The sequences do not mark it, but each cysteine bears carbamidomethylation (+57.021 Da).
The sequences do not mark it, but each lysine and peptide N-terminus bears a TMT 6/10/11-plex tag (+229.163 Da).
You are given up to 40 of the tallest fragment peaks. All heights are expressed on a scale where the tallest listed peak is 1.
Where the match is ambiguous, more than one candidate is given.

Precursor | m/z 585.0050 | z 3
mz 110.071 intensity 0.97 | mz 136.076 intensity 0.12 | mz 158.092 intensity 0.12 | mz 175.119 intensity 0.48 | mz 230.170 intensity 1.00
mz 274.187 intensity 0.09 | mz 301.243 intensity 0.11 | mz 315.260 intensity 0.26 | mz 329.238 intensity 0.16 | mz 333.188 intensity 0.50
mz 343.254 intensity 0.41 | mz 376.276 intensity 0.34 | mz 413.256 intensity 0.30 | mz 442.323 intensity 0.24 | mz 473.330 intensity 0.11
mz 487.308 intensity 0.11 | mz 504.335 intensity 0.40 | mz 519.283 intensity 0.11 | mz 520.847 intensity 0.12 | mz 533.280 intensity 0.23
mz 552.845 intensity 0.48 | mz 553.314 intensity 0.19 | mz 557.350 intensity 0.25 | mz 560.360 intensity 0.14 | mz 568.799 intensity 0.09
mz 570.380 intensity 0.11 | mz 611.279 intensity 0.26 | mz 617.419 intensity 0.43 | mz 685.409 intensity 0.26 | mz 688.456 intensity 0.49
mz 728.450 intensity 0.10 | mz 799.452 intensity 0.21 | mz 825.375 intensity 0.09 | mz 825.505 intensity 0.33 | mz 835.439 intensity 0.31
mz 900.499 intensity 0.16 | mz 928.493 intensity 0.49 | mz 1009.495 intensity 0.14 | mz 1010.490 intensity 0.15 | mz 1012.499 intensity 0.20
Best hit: VIQDNEHALQK, 99%
PTMs: only the fixed ones | Molecular formula: C71[13C]8H131N19[15N]2O23 | Monoisotopic mass: 1751.9936 Da | Matched intensity: 52% | Bonds covered: 10 of 10 | Protein: Structural maintenance of chromosomes protein (Smc4, A0A8I5ZMN6) | Residues: 997-1007 | Residues the ladder does not order: none
Marked peaks:
110.071  imm(H)
230.170  tag ion
301.243  a1
329.238  b1
376.276  y1
442.323  b2
487.308  y2-NH3
504.335  y2
533.280  b7^2+
568.799  b8^2+
570.380  b3
617.419  y3
685.409  b4
688.456  y4
799.452  b5
900.499  a6
928.493  b6

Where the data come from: Taxonomy: Rattus norvegicus. The sample: strain: INS-1E; material: cell lysate; medium: Krebs-Ringer bicarbonate HEPES buffer; multiplexed conditions: high glucose 16.7 mM and low glucose 2.5 mM at 5, 30 and 60 min. Proteins were digested with trypsin. Tandem mass spectra were obtained on LTQ Orbitrap Elite.